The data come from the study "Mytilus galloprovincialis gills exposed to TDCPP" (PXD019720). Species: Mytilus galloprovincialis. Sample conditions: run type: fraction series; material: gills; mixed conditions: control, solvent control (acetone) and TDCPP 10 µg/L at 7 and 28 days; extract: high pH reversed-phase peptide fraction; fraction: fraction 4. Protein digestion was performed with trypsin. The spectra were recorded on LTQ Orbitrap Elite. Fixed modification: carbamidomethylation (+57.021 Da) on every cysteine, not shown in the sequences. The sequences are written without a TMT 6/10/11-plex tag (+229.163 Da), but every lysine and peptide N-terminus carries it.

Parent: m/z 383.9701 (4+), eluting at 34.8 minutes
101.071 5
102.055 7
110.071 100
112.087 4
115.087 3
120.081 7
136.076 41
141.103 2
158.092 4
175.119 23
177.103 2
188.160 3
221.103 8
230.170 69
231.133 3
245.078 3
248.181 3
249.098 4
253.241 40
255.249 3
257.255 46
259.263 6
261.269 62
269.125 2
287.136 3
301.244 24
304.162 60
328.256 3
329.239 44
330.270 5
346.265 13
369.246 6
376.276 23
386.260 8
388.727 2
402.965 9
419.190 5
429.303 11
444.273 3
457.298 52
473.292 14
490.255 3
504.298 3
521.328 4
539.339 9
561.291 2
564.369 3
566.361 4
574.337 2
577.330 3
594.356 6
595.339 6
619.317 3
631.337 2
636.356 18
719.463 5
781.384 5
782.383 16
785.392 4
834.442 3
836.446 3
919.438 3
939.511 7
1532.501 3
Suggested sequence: VQHYKDER
Confidence: 99%
Next best: none close
Modifications: only the fixed ones
Elemental formula: C62[13C]8H111N17[15N]2O19
Bond coverage: 7 of 7
From protein: UNC-45/Cro1/She4 central domain-containing protein (MGAL_10B026981, A0A8B6ECI2)
Protein positions: 265-272
Fragment assignments: 175.119 (y1) | 304.162 (y2) | 419.190 (y3) | 388.727 (y4(2+)) | 939.511 (y5) | 329.239 (b1) | 457.298 (b2) | 594.356 (b3) | 158.092 (y1-17) | 287.136 (y2-17) | 577.330 (b3-17) | 301.244 (a1) | 429.303 (a2) | 566.361 (a3) | 245.078 (internal DE) | 473.292 (internal KD) | 521.328 (internal YK) | 636.356 (internal YKD) | 101.071 (imm Q) | 102.055 (imm E) | 110.071 (imm H) | 112.087 (imm R-17) | 136.076 (imm Y) | 230.170 (cleaved tag)